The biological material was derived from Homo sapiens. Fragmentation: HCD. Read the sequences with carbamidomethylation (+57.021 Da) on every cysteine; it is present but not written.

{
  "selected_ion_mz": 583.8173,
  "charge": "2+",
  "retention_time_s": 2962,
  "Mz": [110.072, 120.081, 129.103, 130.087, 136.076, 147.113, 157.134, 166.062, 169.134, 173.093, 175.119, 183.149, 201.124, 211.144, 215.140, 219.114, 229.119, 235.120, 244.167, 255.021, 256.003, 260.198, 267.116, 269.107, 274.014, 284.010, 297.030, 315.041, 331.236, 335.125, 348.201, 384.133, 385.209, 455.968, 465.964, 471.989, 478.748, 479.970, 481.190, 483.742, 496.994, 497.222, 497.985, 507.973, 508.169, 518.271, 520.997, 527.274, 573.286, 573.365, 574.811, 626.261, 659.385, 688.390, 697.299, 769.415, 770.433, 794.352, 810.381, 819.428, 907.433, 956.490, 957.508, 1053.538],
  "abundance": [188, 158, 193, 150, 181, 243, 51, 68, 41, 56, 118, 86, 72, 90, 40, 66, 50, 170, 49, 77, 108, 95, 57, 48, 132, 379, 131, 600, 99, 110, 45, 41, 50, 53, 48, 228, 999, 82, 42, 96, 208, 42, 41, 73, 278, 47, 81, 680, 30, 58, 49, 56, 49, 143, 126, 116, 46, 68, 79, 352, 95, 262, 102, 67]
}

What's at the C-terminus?
Lysine (K).

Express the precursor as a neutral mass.
Evaluating 2 × (m/z − 1.00728) gives 1165.620 Da.

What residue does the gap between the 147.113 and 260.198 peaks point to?
The gap equals 113.085 and corresponds to leucine or isoleucine (L/I), which has a residue mass of 113.084.

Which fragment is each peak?
147.113 (y1 +K); 260.198 (y2 +L); 331.236 (y3 +A); 573.365 (y5 +IE); 688.390 (y6 +D); 819.428 (y7 +M); 956.490 (y8 +H); 478.748 (y8^2); 1053.538 (y9 +P); 527.274 (y9^2); 211.144 (b2 +IP); 348.201 (b3 +H); 907.433 (b8); 129.103 (y1-18); 130.087 (y1-17); 518.271 (y9-18^2); 183.149 (a2); 574.811 (parent-18^2); 201.124 (internal DI-28); 229.119 (internal DI); 235.120 (internal PH); 269.107 (internal HM); 384.133 (internal HMD); 481.190 (internal PHMD); 497.222 (internal HMDI); 110.072 (Imm-H)

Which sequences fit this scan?
IPHMDIEALK
Estimated confidence: 99%

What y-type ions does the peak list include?
y1, y2, y3, y5, y6, y7, y8 and y9.

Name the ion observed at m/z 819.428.
Ion y7 is the peak at m/z 819.428: the last 7 residues (MDIEALK), charge 1+.